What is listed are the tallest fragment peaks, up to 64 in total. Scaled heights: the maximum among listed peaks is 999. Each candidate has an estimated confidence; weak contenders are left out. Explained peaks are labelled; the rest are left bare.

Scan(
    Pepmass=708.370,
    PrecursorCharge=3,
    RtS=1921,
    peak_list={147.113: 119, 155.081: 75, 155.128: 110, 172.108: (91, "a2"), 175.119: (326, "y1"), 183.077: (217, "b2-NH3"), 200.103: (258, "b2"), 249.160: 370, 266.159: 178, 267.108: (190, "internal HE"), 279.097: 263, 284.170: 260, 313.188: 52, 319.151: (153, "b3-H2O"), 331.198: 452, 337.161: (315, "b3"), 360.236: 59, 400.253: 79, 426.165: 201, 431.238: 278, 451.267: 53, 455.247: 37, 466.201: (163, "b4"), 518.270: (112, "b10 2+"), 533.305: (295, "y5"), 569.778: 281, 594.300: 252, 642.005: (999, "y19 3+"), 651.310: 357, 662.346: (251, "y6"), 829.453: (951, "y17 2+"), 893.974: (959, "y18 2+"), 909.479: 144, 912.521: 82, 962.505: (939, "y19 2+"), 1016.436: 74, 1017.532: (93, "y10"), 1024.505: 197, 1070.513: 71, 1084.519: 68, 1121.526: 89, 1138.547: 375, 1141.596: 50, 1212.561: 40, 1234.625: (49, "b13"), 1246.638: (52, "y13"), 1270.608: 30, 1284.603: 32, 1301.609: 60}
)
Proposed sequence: AQHEGVVRGTAGAVQEGSITR, confident, 99%
Mods: none
Explained intensity: 57%
Observed mass: 2122.088 Da

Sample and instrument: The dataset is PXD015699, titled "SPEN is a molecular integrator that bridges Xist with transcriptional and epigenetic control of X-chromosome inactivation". In terms of species, the sample is from Mus musculus. Recorded for this sample: material: nuclear extract; extract: GFP-trap immunoprecipitate. The proteins underwent trypsin digestion. Fragmentation: HCD; instrument: Q Exactive HF-X.